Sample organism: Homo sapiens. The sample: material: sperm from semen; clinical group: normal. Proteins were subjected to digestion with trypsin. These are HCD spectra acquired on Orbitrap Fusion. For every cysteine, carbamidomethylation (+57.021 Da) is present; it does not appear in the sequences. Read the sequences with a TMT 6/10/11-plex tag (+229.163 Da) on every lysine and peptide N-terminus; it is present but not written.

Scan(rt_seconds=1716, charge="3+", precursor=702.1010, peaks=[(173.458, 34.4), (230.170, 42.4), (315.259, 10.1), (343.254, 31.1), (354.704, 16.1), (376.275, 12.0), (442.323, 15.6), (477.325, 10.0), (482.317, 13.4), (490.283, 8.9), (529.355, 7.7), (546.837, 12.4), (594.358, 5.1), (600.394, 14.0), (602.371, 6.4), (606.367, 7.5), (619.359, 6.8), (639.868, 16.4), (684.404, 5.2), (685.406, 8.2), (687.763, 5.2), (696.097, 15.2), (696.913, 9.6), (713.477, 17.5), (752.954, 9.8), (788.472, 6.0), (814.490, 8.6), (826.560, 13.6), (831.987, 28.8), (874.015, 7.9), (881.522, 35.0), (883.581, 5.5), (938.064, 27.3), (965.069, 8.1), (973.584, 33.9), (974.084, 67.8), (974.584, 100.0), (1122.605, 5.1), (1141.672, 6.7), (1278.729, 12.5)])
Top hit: LVSALIGEEKETK - 99%
Molecular formula: C86[13C]12H169N18[15N]3O28 | Calculated monoisotopic mass: 2103.2760 Da | Bonds covered: 12 of 12 | Species: Homo sapiens | Measured neutral mass: 2103.281 Da
Fragment annotation: y1 +K at 376.275 | y2 +T at 477.325 | y3 +E at 606.367 | y4++ +K at 482.317 | y5++ +E at 546.837 | y7 +GE at 1278.729 | y7++ at 639.868 | y9++ +LI at 752.954 | y10++ +A at 788.472 | y11++ +S at 831.987 | y12++ +V at 881.522 | b1 +L at 343.254 | b2 +V at 442.323 | b3 +S at 529.355 | b4 +A at 600.394 | b5 +L at 713.477 | b6 +I at 826.560 | b7 +G at 883.581 | b9 +EE at 1141.672 | b11++ +KE at 814.490 | a1 at 315.259 | precursor-H2O+++ at 696.097 | intact tag at 230.170